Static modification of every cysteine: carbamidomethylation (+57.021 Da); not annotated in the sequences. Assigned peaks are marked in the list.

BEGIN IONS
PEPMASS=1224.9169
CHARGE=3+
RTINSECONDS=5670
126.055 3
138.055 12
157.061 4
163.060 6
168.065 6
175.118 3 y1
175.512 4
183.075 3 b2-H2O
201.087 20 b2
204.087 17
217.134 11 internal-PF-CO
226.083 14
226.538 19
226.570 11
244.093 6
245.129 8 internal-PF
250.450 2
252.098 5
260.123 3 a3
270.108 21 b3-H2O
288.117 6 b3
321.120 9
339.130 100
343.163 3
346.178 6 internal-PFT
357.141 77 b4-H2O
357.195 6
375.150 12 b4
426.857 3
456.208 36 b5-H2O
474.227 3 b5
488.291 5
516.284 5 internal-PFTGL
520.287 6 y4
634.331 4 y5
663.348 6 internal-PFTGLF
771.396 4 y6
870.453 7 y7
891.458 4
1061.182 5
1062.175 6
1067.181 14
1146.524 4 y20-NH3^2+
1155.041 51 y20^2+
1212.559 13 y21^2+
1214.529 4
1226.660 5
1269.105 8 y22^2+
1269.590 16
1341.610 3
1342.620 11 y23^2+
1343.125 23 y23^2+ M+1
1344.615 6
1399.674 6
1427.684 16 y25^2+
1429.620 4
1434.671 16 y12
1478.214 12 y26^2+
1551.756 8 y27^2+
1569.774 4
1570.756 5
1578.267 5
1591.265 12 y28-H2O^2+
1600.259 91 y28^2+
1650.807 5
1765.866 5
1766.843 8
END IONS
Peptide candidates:
1. (ac)-ASSSVPFTGLFIDGQYRPASDNGTYEVHNPFTR (99%)
Modified residues: acetylation on the N-terminus; Theoretical neutral mass: 3671.7281 Da; Share of listed intensity explained: 60%; Cleavages seen: 17 of 32; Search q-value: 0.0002; From protein: Aldehyde dehydrogenase domain-containing protein (FOMPIDRAFT_1131822, S8DT42); Position in protein: 2-34; Order not fixed by the main ion series: A1-S2, G9-L10, G14-D21, N22-E26, P30-T32

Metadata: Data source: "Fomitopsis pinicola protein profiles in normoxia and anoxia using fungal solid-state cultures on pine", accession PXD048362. The sample under study is from Fomitopsis pinicola. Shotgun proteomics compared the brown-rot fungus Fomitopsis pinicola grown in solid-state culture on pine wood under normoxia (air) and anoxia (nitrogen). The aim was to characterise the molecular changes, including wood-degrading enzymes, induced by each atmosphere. Proteins were digested with trypsin. Instrument used: Orbitrap Exploris 480.